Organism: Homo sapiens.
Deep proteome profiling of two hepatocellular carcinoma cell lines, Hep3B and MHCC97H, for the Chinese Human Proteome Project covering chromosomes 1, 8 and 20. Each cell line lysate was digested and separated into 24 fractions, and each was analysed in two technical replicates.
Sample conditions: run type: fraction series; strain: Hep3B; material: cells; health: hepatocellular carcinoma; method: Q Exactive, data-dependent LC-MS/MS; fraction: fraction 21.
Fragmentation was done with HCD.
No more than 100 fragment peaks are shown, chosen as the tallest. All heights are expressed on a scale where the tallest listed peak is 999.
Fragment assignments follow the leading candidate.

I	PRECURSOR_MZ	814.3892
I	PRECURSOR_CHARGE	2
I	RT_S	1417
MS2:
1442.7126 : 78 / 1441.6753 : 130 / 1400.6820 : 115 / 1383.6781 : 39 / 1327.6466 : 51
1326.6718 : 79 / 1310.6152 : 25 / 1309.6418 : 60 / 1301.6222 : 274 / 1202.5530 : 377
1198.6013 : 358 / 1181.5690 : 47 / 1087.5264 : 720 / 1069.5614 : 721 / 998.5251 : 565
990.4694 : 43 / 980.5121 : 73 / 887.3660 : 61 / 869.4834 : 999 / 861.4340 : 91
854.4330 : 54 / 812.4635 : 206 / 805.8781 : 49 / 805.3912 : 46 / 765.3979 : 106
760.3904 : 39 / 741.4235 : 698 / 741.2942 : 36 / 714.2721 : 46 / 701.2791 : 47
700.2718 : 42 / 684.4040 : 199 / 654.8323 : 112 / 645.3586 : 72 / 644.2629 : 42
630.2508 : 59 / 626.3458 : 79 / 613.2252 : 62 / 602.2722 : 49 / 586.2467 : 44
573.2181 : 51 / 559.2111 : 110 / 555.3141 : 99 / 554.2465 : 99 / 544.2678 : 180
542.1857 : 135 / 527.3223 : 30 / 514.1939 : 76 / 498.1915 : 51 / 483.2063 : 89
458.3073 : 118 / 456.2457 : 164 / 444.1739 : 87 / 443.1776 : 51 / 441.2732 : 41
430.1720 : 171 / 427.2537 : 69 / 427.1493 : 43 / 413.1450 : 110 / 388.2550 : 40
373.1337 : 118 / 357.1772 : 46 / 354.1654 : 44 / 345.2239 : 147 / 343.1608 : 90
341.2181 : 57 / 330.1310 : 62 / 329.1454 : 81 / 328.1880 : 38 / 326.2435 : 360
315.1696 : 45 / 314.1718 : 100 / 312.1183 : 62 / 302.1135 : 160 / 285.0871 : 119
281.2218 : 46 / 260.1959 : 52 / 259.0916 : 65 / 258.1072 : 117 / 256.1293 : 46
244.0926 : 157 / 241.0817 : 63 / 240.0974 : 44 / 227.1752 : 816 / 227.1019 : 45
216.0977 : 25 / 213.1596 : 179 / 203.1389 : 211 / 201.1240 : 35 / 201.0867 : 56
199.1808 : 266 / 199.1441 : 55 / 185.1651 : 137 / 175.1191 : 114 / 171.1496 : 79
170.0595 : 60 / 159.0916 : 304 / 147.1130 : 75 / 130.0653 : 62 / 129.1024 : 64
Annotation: immonium W 159.0916; y1+ 175.1191; EA internal 201.0867; DQ-CO internal 216.0977; PE internal 227.1019; QE-H2O internal 240.0974; DQ internal 244.0926; QE internal 258.1072; b2+ 302.1135; EAE-H2O internal 312.1183; QEA internal 329.1454; EAE internal 330.1310; y3+ 345.2239; DQE internal 373.1337; b3-NH3+ 413.1450; b3+ 430.1720; DQEA internal 444.1739; y4+ 458.3073; b4-NH3+ 542.1857; b4+ 559.2111; b5-NH3+ 613.2252; b5+ 630.2508; y13-H2O++ 654.8323; y6+ 684.4040; y7+ 741.4235; precursor-NH3++ 805.8781; y8+ 812.4635; y9+ 869.4834; y10-H2O+ 980.5121; y10+ 998.5251; y11+ 1069.5614; y12-NH3+ 1181.5690; y12+ 1198.6013; y13-NH3+ 1309.6418; y13+ 1326.6718
Candidate peptides:
* WDQEAEGAGPELGLR: confident, 99%
Mods: none | Elemental formula: C70H106N20O25 | Calculated mass: 1626.7638 Da | Error: +0.0 ppm | Matched intensity: 48% | Source protein: Aldehyde dehydrogenase family 16 member A1 (ALDH16A1, Q8IZ83) | Residues: 775-789 | Measured neutral mass: 1626.764 Da